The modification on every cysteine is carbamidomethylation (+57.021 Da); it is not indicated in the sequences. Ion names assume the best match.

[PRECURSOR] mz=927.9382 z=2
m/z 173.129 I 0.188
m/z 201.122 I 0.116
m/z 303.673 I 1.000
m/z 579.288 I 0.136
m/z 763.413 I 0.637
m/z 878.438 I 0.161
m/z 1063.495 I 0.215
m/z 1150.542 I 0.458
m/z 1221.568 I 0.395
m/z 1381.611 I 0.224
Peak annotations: 579.288 y5 | 763.413 y7 | 878.438 y8 | 1150.542 y11 | 1221.568 y12 | 1381.611 y13 | 201.122 b2 | 173.129 a2
Shortlist:
1. SITTACASANDAIGEAFR	90%
Modified residues: only the fixed ones
Formula: C76H123N23O29S
Error: +2.2 ppm
Intensity explained: 66%
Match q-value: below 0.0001
Taxon: Streptococcus mutans

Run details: The sample was obtained from Streptococcus mutans serotype C. Proteins were cut into peptides with trypsin. The peptides were measured on Q Exactive HF.